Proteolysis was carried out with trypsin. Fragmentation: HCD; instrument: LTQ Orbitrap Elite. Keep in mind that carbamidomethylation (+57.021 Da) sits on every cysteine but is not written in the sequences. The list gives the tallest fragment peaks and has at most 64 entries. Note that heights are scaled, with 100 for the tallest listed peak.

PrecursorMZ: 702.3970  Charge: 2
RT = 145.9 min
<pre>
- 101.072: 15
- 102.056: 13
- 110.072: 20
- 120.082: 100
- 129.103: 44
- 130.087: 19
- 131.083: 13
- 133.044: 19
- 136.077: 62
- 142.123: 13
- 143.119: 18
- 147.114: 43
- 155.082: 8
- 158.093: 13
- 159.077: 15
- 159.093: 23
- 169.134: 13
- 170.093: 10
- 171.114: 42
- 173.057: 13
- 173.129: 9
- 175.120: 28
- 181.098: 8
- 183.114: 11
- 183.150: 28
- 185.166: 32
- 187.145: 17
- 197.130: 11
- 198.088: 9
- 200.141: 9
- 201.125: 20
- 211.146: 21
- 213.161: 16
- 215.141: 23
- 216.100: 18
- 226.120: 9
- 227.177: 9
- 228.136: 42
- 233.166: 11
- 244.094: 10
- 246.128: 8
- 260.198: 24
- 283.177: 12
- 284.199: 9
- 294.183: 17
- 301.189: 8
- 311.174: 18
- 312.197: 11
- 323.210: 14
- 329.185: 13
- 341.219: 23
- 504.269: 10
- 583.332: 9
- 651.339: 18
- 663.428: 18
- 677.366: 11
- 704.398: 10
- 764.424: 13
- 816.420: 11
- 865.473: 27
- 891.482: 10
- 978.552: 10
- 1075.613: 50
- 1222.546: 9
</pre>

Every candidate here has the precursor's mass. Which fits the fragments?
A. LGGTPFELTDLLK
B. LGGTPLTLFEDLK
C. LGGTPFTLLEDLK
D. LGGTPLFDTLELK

B.

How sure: confident, 99%
Peaks accounted for:
120.082	immonium F
1075.613	y9
129.103	y1-H2O
147.114	y1
171.114	b2
228.136	b3
865.473	y7
260.198	y2
130.087	y1-NH3
311.174	b4-H2O
143.119	a2
651.339	y5
216.100	internal GGT
764.424	y6
329.185	b4
102.056	immonium E
978.552	y8
504.269	y4
200.141	a3
198.088	internal GGT-H2O
301.189	a4